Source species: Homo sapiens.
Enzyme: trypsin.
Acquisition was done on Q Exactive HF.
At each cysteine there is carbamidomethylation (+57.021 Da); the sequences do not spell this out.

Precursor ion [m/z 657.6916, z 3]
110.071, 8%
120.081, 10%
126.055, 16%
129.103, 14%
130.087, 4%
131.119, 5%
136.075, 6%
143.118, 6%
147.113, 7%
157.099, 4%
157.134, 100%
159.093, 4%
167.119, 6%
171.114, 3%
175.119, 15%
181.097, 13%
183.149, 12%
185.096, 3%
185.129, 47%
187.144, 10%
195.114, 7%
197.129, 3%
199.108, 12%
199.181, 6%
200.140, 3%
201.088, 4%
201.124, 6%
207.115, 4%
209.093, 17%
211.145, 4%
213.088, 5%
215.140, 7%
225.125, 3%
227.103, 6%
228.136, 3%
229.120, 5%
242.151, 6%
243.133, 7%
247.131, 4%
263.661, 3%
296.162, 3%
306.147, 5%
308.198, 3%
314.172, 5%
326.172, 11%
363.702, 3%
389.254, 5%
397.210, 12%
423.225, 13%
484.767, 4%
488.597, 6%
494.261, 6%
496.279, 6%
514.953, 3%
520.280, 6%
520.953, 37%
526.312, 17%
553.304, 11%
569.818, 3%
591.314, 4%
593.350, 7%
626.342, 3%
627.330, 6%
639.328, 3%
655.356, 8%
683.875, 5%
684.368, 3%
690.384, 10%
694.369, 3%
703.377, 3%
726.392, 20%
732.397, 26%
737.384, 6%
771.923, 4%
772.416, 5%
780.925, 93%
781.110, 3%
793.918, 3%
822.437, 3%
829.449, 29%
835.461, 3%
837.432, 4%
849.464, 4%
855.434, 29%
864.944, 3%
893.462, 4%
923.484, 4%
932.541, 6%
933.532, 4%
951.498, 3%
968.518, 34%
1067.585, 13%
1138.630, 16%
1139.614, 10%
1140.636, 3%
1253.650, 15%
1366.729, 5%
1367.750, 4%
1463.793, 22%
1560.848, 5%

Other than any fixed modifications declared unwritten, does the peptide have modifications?
No.

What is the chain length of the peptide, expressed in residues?
Number of residues: 18.

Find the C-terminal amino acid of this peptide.
The residue is arginine (R).

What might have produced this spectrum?
AIEPPPLDAVIEAEHTLR (near certain)

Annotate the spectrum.
110.071 -> immonium H | 143.118 -> int(AV-CO) | 157.134 -> a2 | 167.119 -> b2-H2O | 171.114 -> int(AV) | 175.119 -> y1 | 183.149 -> int(PL-CO) | 185.129 -> b2 | 187.144 -> int(TL-CO) | 195.114 -> int(PP) | 197.129 -> int(TL-H2O) | 199.108 -> int(EP-CO) | 201.088 -> int(EA) | 201.124 -> int(LD-CO) | 209.093 -> int(EP-H2O) | 211.145 -> int(PL) | 215.140 -> int(TL) | 225.125 -> int(IE-H2O) | 227.103 -> int(EP) | 229.120 -> int(LD) | 243.133 -> int(IE) | 263.661 -> y4^2+ | 296.162 -> b3-H2O | 308.198 -> int(PPL) | 314.172 -> b3 | 326.172 -> int(PLD) | 363.702 -> y6^2+ | 389.254 -> y3 | 397.210 -> int(PLDA) | 423.225 -> int(PPLD) | 484.767 -> y8^2+ | 494.261 -> int(PPLDA) | 496.279 -> int(PLDAV) | 520.280 -> int(PPPLD) | 526.312 -> y4 | 553.304 -> y15^3+ | 569.818 -> y10^2+ | 591.314 -> int(PPPLDA) | 627.330 -> y11^2+ | 655.356 -> y5 | 683.875 -> y12^2+ | 726.392 -> y6 | 732.397 -> y13^2+ | 771.923 -> y14-H2O^2+ | 772.416 -> y14-NH3^2+ | 780.925 -> y14^2+ | 829.449 -> y15^2+ | 837.432 -> y7-H2O | 855.434 -> y7 | 951.498 -> y8-NH3 | 968.518 -> y8 | 1067.585 -> y9 | 1138.630 -> y10 | 1253.650 -> y11 | 1366.729 -> y12 | 1463.793 -> y13 | 1560.848 -> y14